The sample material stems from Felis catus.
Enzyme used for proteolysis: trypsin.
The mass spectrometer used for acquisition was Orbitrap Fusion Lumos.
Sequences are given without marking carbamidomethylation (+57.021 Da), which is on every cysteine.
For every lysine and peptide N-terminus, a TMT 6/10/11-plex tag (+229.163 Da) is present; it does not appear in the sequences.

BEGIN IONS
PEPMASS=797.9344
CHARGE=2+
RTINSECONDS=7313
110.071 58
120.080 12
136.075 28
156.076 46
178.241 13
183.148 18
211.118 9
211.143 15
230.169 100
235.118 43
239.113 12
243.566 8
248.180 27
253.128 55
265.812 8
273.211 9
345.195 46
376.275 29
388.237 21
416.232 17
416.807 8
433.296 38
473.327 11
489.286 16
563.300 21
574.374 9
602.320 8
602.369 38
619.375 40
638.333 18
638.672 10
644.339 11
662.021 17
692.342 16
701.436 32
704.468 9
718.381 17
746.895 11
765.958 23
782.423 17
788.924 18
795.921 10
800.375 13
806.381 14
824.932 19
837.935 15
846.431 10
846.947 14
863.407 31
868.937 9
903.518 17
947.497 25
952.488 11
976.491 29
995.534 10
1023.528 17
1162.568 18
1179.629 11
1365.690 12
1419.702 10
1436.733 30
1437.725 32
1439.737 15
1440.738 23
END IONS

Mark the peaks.
  120.080 F immonium
  230.169 intact tag
  345.195 b1
  376.275 y1
  388.237 a2
  416.232 b2
  433.296 y2
  563.300 b3
  619.375 y3
  692.342 b4
  788.924 prec-H2O^2
  806.381 b5
  863.407 b6
  903.518 y6
  976.491 b7
  1162.568 b8
  1179.629 y8

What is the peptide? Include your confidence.
DAFENGLWGK - 0.99

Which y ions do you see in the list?
y1, y2, y3, y6 and y8.